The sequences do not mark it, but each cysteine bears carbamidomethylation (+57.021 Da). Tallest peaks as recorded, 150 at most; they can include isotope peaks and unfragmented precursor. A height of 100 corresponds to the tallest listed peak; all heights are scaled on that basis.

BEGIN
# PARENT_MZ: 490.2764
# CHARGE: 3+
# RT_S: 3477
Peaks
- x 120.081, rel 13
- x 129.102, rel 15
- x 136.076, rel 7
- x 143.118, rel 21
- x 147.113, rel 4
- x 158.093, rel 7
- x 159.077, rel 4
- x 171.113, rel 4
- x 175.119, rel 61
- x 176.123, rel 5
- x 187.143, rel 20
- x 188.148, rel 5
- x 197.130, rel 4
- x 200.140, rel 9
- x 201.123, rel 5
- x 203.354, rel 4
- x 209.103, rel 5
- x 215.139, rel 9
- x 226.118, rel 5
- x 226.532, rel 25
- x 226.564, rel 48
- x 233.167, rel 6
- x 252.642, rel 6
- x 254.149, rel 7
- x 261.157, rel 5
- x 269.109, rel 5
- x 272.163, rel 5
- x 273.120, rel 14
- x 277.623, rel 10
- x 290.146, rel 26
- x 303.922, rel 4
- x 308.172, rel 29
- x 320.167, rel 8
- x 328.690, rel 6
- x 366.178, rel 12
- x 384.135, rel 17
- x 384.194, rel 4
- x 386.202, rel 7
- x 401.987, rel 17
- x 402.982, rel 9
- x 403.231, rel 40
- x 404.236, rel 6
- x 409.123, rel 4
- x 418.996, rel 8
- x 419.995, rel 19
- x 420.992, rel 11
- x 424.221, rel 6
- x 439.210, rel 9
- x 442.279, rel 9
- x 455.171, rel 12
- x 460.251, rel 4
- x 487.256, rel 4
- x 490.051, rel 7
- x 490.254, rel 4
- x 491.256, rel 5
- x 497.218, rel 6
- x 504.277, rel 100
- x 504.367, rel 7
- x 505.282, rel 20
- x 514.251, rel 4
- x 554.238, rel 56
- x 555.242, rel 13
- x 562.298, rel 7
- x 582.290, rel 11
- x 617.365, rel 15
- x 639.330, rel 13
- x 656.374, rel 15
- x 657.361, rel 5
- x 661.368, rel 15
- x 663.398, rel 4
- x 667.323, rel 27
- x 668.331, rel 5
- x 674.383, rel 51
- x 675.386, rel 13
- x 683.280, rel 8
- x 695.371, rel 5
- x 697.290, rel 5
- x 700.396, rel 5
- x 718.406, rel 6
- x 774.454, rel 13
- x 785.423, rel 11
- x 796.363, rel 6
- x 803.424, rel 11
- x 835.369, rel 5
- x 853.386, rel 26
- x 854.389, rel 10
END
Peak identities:
m/z 147.113: y1 +K
m/z 261.157: y2 +N
m/z 424.221: y3 +Y
m/z 582.290: y5 +SA
m/z 695.371: y6 +I
m/z 366.178: b3 +DIH
m/z 562.298: b5 +PV
m/z 661.368: b6 +V
m/z 774.454: b7 +I
m/z 129.102: y1-H2O
m/z 201.123: a2
m/z 136.076: Imm-Y
Suggested sequence: DIHPVVIISAYNK - 90%
Formula: C68H109N17O19 | Monoisotopic mass: 1467.8086 Da | Order taken from the database: D1-H3, P4-V5, S9-A10
Likely also present: VAHMDIEGLTLDR (3+, m/z 490.59): b2 171.113, y1 175.119, y2 290.146, b3 308.172, y3 403.231, y4 504.277, b5 554.238, y5 617.365, b6 667.323, y6 674.383, b7 796.363, y7 803.424, b8 853.386

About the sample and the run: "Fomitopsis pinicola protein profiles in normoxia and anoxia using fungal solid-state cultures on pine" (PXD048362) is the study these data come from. The biological material was derived from Fomitopsis pinicola. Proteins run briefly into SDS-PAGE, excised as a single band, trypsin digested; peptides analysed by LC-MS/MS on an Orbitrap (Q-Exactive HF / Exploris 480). Proteins were proteolysed with trypsin. Instrument for these spectra: Orbitrap Exploris 480.